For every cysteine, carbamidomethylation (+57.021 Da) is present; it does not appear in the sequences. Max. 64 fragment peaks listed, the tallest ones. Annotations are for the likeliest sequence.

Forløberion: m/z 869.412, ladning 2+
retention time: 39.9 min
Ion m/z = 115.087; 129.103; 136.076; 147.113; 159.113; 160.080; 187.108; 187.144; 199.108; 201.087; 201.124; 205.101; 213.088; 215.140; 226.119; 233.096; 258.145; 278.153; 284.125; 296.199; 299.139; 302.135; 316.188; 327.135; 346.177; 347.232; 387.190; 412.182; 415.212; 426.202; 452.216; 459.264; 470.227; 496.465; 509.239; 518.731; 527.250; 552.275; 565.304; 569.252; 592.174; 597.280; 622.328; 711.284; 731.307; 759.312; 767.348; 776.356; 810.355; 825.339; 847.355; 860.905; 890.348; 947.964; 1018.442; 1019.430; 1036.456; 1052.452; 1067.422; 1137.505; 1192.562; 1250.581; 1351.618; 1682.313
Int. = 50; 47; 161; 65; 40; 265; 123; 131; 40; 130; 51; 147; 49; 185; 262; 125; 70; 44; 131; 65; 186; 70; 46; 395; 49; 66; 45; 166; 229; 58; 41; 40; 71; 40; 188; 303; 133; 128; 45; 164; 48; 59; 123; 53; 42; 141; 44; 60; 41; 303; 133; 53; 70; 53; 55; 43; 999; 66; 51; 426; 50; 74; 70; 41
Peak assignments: y1 147.113; y2 278.153; y3 415.212; y4 552.275; y6 810.355; y8 1036.456; y8^2 518.731; y9 1137.505; y9^2 569.252; y10 1250.581; y11 1351.618; y13^2 776.356; b2 187.108; b3 258.145; b4 387.190; y1-H2O 129.103; y8-H2O 1018.442; y8-NH3 1019.430; y13-H2O^2 767.348; b5-H2O 470.227; a2 159.113; precursor-NH3^2 860.905; internal TL-CO 187.144; internal TP 199.108; internal AE 201.087; internal TL 215.140; internal AET-H2O 284.125; internal AET 302.135; internal TLT 316.188; internal PEEEHH 759.312
Candidate sequences:
1) SVAETLTPEEEHHMK (prob. 99%)
Elemental formula: C73H116N20O27S | Calculated monoisotopic mass: 1736.8039 Da | Backbone bonds with an ion: 11 of 14 | Protein match: Rho guanine nucleotide exchange factor 38 (ARHGEF38, Q9NXL2) | Protein positions: 75-89 | Order not fixed by the main ion series: S1-V2, P8-E9

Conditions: Sample organism: Homo sapiens. Method used for fragmentation: HCD.